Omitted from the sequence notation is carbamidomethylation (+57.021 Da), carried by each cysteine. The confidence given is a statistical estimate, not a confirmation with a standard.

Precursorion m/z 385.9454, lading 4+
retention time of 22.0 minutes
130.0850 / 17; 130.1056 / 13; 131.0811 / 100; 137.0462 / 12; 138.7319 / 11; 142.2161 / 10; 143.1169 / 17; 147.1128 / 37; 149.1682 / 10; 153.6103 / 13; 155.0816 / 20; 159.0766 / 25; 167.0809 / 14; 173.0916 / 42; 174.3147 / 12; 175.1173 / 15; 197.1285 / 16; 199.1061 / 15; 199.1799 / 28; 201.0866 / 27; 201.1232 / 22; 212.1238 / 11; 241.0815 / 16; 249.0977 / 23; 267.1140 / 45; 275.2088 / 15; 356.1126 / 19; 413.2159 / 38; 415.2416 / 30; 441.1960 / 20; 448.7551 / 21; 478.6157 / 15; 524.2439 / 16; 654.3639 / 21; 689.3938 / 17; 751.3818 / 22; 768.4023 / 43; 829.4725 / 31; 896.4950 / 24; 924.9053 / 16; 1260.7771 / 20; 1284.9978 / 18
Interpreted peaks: 130.09 (y1-NH3), 131.08 (a2), 147.11 (y1), 159.08 (b2), 413.22 (y3), 448.76 (y7++), 524.24 (y4-NH3), 654.36 (y5), 751.38 (y6-NH3), 768.40 (y6), 896.50 (y7)
Candidate: SAEEDIKNLQHEK, confident
Chemical formula: C64H105N19O25 | Mass error: -0.3 ppm | Bond coverage: 6 of 12 | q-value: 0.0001 | Protein's organism: Saccharomyces cerevisiae | Order not fixed by the main ion series: S1-A2, E3-I6, L9-Q10, H11-E12

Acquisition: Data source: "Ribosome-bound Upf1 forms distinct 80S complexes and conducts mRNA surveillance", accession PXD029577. The specimen is from Saccharomyces cerevisiae. RNase I-digested lysates; anti-FLAG immunopurification of ribosomes; sucrose cushion pelleting; short SDS-PAGE, in-gel trypsin digestion; nanoLC C18 reversed-phase, 60 min gradient; data-dependent HCD MS/MS on Orbitrap Fusion Lumos or Q Exactive. Conditions of this sample: method: Orbitrap Fusion Lumos, C-terminal FLAG tag dataset. The enzyme used for digestion was trypsin.